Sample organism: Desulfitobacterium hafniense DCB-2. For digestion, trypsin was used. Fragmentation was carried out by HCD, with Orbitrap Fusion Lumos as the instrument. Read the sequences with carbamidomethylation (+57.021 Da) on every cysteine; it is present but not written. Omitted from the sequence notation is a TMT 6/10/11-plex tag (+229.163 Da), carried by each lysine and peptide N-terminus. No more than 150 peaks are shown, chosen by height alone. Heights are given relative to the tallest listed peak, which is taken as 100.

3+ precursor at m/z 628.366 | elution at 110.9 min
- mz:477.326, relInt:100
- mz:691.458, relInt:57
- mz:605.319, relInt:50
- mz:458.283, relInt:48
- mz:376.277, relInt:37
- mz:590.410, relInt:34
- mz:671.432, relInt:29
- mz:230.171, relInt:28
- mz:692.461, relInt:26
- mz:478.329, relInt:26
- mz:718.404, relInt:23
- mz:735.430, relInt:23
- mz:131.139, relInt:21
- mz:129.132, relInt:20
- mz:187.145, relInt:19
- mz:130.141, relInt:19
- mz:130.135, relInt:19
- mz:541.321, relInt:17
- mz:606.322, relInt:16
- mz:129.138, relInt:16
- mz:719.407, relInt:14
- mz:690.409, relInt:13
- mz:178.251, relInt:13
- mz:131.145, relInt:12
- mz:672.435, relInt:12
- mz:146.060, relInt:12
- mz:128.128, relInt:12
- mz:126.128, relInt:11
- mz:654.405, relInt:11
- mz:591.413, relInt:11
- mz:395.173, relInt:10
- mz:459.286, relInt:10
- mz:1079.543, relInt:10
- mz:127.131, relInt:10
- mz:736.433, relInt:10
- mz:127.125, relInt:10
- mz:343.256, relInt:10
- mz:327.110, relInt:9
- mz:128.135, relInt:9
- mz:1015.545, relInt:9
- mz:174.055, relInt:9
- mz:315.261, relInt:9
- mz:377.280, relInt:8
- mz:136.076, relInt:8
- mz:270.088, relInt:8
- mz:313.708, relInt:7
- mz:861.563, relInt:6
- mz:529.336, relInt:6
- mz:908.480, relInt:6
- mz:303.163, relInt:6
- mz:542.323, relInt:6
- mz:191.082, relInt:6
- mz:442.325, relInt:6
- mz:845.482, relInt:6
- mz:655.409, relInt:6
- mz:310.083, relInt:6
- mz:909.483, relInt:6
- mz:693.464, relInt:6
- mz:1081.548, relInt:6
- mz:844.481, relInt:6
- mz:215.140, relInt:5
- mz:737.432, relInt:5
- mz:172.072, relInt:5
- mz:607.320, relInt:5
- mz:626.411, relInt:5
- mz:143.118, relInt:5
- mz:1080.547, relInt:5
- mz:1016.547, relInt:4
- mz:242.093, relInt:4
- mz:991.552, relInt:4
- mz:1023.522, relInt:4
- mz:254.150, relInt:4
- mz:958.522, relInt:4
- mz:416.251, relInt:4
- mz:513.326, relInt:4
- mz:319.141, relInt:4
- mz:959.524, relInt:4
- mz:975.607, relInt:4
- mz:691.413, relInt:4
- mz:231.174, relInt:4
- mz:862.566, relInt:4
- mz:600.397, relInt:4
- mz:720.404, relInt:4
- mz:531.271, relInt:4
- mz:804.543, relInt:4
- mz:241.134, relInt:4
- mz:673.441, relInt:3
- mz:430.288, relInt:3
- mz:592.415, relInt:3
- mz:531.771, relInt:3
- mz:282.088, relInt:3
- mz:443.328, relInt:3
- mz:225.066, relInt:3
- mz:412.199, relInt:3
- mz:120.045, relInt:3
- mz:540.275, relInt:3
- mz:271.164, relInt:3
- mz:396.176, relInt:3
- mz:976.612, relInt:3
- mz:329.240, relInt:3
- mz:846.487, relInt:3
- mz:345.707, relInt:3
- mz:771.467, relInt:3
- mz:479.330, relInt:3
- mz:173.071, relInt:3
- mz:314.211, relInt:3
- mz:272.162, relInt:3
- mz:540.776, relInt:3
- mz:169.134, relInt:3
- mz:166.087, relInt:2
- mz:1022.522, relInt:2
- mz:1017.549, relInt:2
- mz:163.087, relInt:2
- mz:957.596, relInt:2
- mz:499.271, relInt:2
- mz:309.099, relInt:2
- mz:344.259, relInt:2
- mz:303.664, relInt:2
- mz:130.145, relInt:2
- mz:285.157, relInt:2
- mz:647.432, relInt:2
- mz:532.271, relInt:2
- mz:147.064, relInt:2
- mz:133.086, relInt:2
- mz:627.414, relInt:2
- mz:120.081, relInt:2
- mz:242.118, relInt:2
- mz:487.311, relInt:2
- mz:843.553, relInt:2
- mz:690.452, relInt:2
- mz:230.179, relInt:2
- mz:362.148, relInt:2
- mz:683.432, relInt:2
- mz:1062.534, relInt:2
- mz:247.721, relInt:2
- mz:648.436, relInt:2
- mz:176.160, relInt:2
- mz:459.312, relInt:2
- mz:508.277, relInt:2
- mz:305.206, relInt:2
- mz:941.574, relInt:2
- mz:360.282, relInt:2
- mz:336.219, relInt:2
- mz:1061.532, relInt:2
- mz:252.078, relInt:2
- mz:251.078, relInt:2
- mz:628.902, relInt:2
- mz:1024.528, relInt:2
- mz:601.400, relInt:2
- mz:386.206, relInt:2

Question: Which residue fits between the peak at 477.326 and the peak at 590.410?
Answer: The spacing of 113.084 matches leucine or isoleucine (L/I), whose residue mass is 113.084.

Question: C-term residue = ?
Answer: Lysine [K].

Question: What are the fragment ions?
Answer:
ion	m/z
y1 +K	376.277
y2 +T	477.326
y3 +I	590.410
y4 +T	691.458
y5 +L	804.543
y6 +G	861.563
y7 +N	975.607
b1 +I	343.256
b2 +D	458.283
b3 +M[Oxidation]	605.319
b4 +I	718.404
b5 +W[Trp->Kynurenin]	908.480
b6 +N	1022.522
b7 +G	1079.543
y2-H2O	459.312
y6-H2O	843.553
y7-H2O	957.596
b3-CH4SO	541.321
b4-CH4SO	654.405
b5-CH4SO	844.481
b6-CH4SO	958.522
b7-CH4SO	1015.545
b7-H2O	1061.532
a1	315.261
a2	430.288
a4	690.409
internal NG	172.072
internal LT-CO	187.145
internal LT	215.140
internal GLT-H2O	254.150
internal GLT	272.162
internal NGL	285.157
internal W[Trp->Kynurenin]NG	362.148
internal NGLT	386.206
intact tag	230.171
tag reporter	126.128
tag reporter	127.125
tag reporter	127.131
tag reporter	128.128
tag reporter	128.135
tag reporter	129.132
tag reporter	129.138
tag reporter	130.135
tag reporter	130.141
tag reporter	130.145
tag reporter	131.139
tag reporter	131.145
intact tag 13C	231.174
b1 13C	344.259
y1 13C	377.280
b2 13C	459.286
y2 13C	478.329
y2 13C2	479.330
b3-CH4SO 13C	542.323
y3 13C	591.413
y3 13C2	592.415
b3 13C	606.322
b3 13C2	607.320
b4-CH4SO 13C	655.409
a4 13C	691.413
y4 13C	692.461
y4 13C2	693.464
b4 13C	719.407
b4 13C2	720.404
b5-CH4SO 13C	845.482
b5-CH4SO 13C2	846.487
y6 13C	862.566
b5 13C	909.483
b6-CH4SO 13C	959.524
y7 13C	976.612
b7-CH4SO 13C	1016.547
b7-CH4SO 13C2	1017.549
b7-H2O 13C	1062.534
b7 13C	1080.547
b7 13C2	1081.548

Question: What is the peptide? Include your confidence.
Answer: IDM[Oxidation]IW[Trp->Kynurenin]NGLTITK
Probability: 90%

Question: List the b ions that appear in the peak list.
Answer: b1, b2, b3, b4, b5, b6 and b7.

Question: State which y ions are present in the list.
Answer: y1, y2, y3, y4, y5, y6 and y7.

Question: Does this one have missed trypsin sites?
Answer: Missed sites: 0.